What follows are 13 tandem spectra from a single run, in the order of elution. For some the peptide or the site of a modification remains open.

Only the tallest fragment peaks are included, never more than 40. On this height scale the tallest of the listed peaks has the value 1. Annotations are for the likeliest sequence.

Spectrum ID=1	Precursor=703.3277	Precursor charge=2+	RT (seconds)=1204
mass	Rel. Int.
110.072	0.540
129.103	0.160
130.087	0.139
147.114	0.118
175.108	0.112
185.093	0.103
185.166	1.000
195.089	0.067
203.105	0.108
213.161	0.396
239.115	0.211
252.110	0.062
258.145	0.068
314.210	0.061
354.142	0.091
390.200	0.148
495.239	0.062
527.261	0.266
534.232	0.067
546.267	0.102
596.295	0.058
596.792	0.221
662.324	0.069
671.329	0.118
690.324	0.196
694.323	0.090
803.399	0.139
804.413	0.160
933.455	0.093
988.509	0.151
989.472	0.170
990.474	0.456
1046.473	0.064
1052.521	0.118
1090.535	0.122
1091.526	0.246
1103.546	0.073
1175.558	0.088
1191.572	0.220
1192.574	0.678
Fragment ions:
110.072 Imm-H
239.115 b2
690.324 y6-NH3
129.103 y1-H2O
988.509 y9-CH4SO
130.087 y1-NH3
671.329 p-CH4SO++
147.114 y1
1052.521 y9
354.142 b3
694.323 p-H2O++
258.145 y2-NH3
534.232 b5-H2O
Top candidate: HTDPTFGM[Oxidation]DLQK (very likely, 90%)
Modifications: oxidation on M8; Error: +4.6 ppm; Share of listed intensity explained: 28%; Bonds covered: 3 of 11; Source protein: Putative redox protein FMP46, mitochondrial (FMP46, P36141); Position in protein: 85-96; Order not shown by the fragments: H1-T2, P4-Q11

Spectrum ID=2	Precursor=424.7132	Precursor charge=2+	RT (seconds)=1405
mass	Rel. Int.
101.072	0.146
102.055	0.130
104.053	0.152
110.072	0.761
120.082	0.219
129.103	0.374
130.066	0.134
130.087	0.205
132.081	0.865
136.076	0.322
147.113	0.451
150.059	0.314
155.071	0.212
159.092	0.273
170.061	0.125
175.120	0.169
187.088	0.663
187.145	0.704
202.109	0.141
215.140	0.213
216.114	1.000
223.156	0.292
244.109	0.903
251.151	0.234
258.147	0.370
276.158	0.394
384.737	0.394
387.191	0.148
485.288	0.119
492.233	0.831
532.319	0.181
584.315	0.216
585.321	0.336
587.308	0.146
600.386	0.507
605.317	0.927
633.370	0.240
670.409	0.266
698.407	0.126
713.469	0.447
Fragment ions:
216.114 a2
605.317 y5
244.109 b2
492.233 y4
147.113 y1
276.158 y2
129.103 y1-H2O
258.147 y2-H2O
159.092 Imm-W
130.087 y1-NH3
387.191 y3-H2O
587.308 y5-H2O
102.055 Imm-E
Top candidate: GWISEEK (near certain, 98%)
Modifications: none; Error: +5.0 ppm; Share of listed intensity explained: 42%; Bonds covered: 4 of 6; Source protein: Cytochrome oxidase assembly protein SHY1 (SHY1, P53266); Position in protein: 178-184; Order not shown by the fragments: G1-W2, S4-E5

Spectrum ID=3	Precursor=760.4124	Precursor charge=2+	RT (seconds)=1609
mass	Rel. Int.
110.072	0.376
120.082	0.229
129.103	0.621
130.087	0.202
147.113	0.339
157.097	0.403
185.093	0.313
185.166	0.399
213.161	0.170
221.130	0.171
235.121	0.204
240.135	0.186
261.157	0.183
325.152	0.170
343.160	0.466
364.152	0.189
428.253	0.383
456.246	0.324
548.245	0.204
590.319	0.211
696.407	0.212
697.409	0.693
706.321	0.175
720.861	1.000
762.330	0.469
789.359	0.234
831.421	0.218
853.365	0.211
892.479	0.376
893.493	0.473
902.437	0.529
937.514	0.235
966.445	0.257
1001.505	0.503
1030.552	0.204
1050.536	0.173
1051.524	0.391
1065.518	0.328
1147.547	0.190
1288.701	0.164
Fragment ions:
129.103 y1-H2O
1001.505 b9-NH3
185.166 a2
147.113 y1
120.082 Imm-F
130.087 y1-NH3
261.157 y2
1050.536 y9
213.161 b2
Top candidate: VLEKDQFSALQNK (very likely, 90%)
Modifications: none; Error: +4.0 ppm; Share of listed intensity explained: 22%; Bonds covered: 4 of 12; Source protein: Uncharacterized mitochondrial outer membrane protein YPR098C (YPR098C, Q06089); Position in protein: 34-46; Order not shown by the fragments: V1-L2, E3-K4, D5-Q11
Another precursor seems to contribute: SPTGIVLM[Oxidation]NM[Oxidation]GGPSK/2 at m/z 760.88, with b2 185.093, b4 343.160, b5 456.246, y7 706.321, y9 966.445

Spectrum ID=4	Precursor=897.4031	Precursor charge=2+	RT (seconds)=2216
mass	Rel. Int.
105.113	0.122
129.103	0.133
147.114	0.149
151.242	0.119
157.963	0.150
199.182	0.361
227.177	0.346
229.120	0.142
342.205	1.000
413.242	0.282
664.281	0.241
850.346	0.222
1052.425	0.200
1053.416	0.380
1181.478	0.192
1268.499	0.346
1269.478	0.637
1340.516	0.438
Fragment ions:
342.205 b3
199.182 a2
227.177 b2
1268.499 y12
413.242 LDLA internal
664.281 y6
850.346 y8
1052.425 y10
147.114 y1
229.120 LD internal
129.103 y1-H2O
Top candidate: LLDLASESDGEDEEGSK (very likely, 90%)
Modifications: none; Error: +3.7 ppm; Share of listed intensity explained: 63%; Bonds covered: 7 of 16; Source protein: ATP-dependent permease MDL1, mitochondrial (MDL1, P33310); Position in protein: 127-143; Order not shown by the fragments: L4-A5, S6-E7, S8-D9, G10-E11, D12-S16

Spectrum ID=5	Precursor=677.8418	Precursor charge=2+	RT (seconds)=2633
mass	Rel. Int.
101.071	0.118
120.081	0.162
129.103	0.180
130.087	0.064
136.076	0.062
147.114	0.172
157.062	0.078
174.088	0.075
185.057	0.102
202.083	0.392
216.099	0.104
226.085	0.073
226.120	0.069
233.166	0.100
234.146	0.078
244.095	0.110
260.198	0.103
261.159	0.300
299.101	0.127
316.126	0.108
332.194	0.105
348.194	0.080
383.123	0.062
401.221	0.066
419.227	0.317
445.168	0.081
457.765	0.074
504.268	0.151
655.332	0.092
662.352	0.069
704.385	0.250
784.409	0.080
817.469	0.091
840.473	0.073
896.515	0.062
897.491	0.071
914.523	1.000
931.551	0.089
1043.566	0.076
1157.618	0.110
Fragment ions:
202.083 b2
129.103 y1-H2O
147.114 y1
504.268 y8-H2O++
101.071 Imm-Q
260.198 y2
185.057 b2-NH3
174.088 a2
130.087 y1-NH3
136.076 Imm-Y
Top candidate: NSQEIVNM[Oxidation]YLK (very likely, 90%)
Modifications: oxidation on M8; Error: +6.8 ppm; Share of listed intensity explained: 25%; Bonds covered: 3 of 10; Source protein: Uncharacterized ABC transporter ATP-binding protein YDR061W (YDR061W, Q12298); Position in protein: 432-442; Order not shown by the fragments: N1-S2, Q3-Y9

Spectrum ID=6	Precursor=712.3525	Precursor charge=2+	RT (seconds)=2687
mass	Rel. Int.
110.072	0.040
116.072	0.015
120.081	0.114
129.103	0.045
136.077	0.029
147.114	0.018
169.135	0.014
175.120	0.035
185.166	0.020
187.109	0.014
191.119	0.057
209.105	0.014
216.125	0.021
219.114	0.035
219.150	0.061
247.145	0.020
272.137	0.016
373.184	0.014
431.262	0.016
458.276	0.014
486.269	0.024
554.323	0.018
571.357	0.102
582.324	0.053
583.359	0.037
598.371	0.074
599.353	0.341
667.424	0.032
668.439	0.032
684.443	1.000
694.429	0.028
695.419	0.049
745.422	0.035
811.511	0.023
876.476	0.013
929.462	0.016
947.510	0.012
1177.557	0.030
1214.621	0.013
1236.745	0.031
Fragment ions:
120.081 Imm-F
219.150 a2
129.103 y1-H2O
745.422 y7
1177.557 y11
247.145 b2
147.114 y1
431.262 y4
876.476 y8
947.510 y9
Top candidate: VFDDAMSNLGVQK (very likely, 90%)
Modifications: none; Error: +6.4 ppm; Share of listed intensity explained: 14%; Bonds covered: 6 of 12; Source protein: Thiosulfate sulfurtransferase TUM1 (TUM1, Q08686); Position in protein: 77-89; Order not shown by the fragments: V1-F2, S7-L9, G10-Q12

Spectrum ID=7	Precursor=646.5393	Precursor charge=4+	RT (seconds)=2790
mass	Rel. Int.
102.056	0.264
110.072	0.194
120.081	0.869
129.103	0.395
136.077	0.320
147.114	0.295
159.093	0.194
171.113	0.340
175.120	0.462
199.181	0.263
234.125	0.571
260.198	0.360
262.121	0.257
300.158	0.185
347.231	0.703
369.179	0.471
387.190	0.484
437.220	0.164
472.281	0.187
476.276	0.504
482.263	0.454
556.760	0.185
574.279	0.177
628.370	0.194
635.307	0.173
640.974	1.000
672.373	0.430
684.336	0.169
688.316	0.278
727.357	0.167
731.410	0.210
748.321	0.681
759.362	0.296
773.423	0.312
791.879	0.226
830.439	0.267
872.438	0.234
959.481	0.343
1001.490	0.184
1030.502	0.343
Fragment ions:
120.081 Imm-F
748.321 b6
175.120 y1
759.362 y6
688.316 y5
102.056 Imm-E
872.438 y7
110.072 Imm-H
556.760 y9-NH3++
1001.490 y8
574.279 y4
437.220 y3
Top candidate: KEM[Oxidation]EVDPSNM[Oxidation]NFQELANHFDR (very likely, 90%)
Modifications: oxidation on M3 and oxidation on M10; Error: +4.4 ppm; Share of listed intensity explained: 29%; Bonds covered: 8 of 20; Source protein: Large ribosomal subunit protein mL53 (MRPL44, P19956); Position in protein: 64-84; Order not shown by the fragments: K1-D6, P7-Q13, F19-D20

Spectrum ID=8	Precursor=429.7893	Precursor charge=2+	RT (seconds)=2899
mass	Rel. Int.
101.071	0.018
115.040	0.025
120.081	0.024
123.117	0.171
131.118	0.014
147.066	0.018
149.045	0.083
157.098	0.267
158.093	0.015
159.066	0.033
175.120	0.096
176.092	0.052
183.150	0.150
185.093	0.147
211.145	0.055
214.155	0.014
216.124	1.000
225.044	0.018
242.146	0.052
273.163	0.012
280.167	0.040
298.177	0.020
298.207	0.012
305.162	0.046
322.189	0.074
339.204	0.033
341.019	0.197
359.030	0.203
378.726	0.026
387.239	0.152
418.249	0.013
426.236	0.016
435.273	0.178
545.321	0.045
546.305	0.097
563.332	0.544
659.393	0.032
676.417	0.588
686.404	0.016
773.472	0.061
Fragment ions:
298.207 b3
Top candidate: IAILTSLK (toss-up, 60%); or something unlisted (toss-up, 40%)

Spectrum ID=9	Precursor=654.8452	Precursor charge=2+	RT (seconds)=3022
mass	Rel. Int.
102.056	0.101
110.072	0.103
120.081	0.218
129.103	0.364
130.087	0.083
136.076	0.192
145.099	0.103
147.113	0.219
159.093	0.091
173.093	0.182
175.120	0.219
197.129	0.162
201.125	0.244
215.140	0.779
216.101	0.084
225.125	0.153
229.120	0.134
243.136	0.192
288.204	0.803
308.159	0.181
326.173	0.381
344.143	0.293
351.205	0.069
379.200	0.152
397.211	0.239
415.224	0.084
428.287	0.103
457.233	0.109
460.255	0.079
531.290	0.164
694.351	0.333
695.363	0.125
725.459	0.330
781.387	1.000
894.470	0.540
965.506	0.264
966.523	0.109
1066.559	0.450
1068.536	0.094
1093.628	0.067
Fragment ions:
781.387 y7
288.204 y2
215.140 a2
894.470 y8
1066.559 y10
326.173 b3-H2O
694.351 y6
965.506 y9
201.125 LS internal
397.211 b4-H2O
175.120 y1
136.076 Imm-Y
243.136 b2
173.093 TA internal
531.290 y5
225.125 b2-H2O
229.120 DI internal
145.099 TA-CO internal
102.056 a1
415.224 b4
460.255 y4
Top candidate: EITALSYAGDIR (near certain, 99%)
Modifications: none; Error: +2.8 ppm; Share of listed intensity explained: 69%; Bonds covered: 9 of 11; Source protein: Phosphatidate cytidylyltransferase, mitochondrial (TAM41, P53230); Position in protein: 281-292; Order not shown by the fragments: E1-I2, G9-D10

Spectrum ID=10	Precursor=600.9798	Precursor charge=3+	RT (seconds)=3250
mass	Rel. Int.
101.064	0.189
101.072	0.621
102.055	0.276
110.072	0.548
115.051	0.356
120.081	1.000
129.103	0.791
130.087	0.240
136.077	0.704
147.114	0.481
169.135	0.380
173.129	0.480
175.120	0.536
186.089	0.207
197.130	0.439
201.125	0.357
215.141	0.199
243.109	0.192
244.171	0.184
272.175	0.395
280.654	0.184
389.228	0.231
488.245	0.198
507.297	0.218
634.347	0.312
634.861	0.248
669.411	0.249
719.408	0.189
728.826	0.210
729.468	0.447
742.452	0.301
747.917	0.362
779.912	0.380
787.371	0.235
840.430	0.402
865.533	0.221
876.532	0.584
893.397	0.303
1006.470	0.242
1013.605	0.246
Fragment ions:
120.081 Imm-F
101.072 Imm-Q
876.532 y7
110.072 Imm-H
175.120 y1
729.468 y6
779.912 y14++
747.917 y14-CH4SO++
115.051 b2
1013.605 y8
507.297 y8++
243.109 b3
Top candidate: GGQGGLGNM[Oxidation]HFLTNLIR (very likely, 90%)
Modifications: oxidation on M9; Error: +4.2 ppm; Share of listed intensity explained: 38%; Bonds covered: 6 of 16; Source protein: GTPase MTG2, mitochondrial (MTG2, P38860); Position in protein: 300-316; Order not shown by the fragments: G4-M9, L12-I16

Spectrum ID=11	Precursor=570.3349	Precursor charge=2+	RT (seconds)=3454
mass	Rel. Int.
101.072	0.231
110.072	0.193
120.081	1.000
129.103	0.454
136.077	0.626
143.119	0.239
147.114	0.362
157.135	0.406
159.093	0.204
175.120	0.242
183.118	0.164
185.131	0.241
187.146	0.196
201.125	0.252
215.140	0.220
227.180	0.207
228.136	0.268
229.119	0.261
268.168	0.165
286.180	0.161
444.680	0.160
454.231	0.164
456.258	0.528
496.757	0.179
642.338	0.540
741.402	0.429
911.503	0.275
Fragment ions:
642.338 y5
456.258 y4
741.402 y6
157.135 a2
175.120 y1
185.131 b2
159.093 Imm-W
268.168 b3-H2O
286.180 b3
Top candidate: AITIVWPPSR (near certain, 99%)
Modifications: none; Error: +4.7 ppm; Share of listed intensity explained: 35%; Bonds covered: 6 of 9; Source protein: Mitochondrial inner membrane protease subunit 2 (IMP2, P46972); Position in protein: 147-156; Order not shown by the fragments: A1-I2, P7-S9

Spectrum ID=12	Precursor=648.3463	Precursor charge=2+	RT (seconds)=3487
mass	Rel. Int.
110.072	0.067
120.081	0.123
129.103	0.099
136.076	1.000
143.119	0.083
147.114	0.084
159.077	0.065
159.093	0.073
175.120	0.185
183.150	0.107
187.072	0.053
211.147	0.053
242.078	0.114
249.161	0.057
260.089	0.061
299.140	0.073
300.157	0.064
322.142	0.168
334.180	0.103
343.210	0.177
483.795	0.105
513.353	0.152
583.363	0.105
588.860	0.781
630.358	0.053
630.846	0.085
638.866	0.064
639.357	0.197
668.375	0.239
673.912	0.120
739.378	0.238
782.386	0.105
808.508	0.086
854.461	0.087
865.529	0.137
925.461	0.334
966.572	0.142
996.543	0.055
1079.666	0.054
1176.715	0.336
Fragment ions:
668.375 y6
175.120 y1
343.210 y3
854.461 y7
159.093 Imm-W
159.077 a2
300.157 b3
187.072 b2
Top candidate: GEIAAWPLDPAR (near certain, 99%)
Modifications: none; Error: +8.5 ppm; Share of listed intensity explained: 15%; Bonds covered: 6 of 11; Source protein: Probable alcohol acetyltransferase (IMO32, P53219); Position in protein: 266-277; Order not shown by the fragments: G1-E2, P7-D9, P10-A11
Another precursor seems to contribute: TGYYLGIPLTGPKPLPTR/3 at m/z 648.71, with b3 322.142, y5 583.363, y7 808.508, y8 865.529, y9 966.572, y10 1079.666, y11 1176.715

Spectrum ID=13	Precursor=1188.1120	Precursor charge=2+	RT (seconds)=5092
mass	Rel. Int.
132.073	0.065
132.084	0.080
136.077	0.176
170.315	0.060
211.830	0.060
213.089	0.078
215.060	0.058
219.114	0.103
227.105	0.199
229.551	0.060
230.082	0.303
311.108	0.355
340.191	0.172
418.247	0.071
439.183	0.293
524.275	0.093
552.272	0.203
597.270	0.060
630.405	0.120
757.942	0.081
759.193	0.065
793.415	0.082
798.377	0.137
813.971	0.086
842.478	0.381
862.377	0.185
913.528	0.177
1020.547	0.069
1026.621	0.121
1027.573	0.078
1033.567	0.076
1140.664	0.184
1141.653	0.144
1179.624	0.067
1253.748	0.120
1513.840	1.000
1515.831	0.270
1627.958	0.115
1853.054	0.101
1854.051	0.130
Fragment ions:
1513.840 y14
842.478 y8
311.108 b2
439.183 PDPE internal
552.272 PDPEL internal
862.377 b7
1140.664 y11
913.528 y9
136.077 Imm-Y
340.191 PEL internal
798.377 b7-CH4SO
1854.051 y17 isotope
1026.621 y10
630.405 y6
1253.748 y12
1853.054 y17
813.971 y15++
418.247 y4
Top candidate: YM[Oxidation]PDPELPYINLAPDVISGVR (very likely, 90%)
Modifications: oxidation on M2; Error: +9.1 ppm; Share of listed intensity explained: 64%; Bonds covered: 11 of 20; Source protein: Glutamyl-tRNA(Gln) amidotransferase subunit B, mitochondrial (PET112, P33893); Position in protein: 300-320; Order not shown by the fragments: Y1-M2, P3-D4, P5-E6, P8-Y9, P14-D15, V16-I17, S18-R21

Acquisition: organism=Saccharomyces cerevisiae. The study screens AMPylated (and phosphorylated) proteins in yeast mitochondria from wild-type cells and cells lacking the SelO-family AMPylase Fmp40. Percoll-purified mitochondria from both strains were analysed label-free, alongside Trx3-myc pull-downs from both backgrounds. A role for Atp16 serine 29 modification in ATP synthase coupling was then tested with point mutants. The sample: material: mitochondria; genotype: fmp40 deletion; method: Orbitrap Exploris 480, DDA positive mode. Digestion was done with trypsin. Fragmented using HCD.